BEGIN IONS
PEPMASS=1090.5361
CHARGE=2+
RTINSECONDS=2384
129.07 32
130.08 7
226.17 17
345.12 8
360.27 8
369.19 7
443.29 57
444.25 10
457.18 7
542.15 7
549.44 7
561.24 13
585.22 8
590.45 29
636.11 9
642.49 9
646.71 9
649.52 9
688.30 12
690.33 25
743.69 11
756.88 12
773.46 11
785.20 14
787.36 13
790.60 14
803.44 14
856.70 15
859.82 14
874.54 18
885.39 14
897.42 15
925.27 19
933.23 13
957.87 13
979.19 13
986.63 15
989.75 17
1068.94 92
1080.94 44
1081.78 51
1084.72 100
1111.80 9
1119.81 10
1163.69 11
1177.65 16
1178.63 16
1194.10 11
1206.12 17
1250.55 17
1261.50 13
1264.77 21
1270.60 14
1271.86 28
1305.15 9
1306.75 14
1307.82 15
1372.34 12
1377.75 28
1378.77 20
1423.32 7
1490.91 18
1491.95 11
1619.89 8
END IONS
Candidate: SDKTEEIAEEEETVFPKAK
Posterior probability: 0.99
PTMs: none; Molecular formula: C94H150N22O37; Theoretical neutral mass: 2179.0532 Da; Intensity explained: 36%; Measured neutral mass: 2179.058 Da
Explained peaks: y4 443.29, parent-H2O 2+ 1081.78, y1-H2O 129.07, y5 590.45, y12 1377.75, b6 690.33, y12 isotope 1378.77, b8 874.54, y13 1490.91, y17 2+ 989.75, y10 1177.65, y7 790.60, y11 1306.75, b7 803.44, b11 1261.50, b5 561.24, y7-NH3 773.46, y13 isotope 1491.95, y4 isotope 444.25, y14 1619.89

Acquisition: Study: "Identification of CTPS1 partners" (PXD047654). The sample comes from Homo sapiens. The sample: strain: HEK293T; material: cells; extract: GFP-Trap immunoprecipitate, on-bead tryptic digest. For digestion, trypsin was used. Instrument and fragmentation method: Orbitrap Fusion, HCD. Fragment m/z values are accurate only to about 0.5.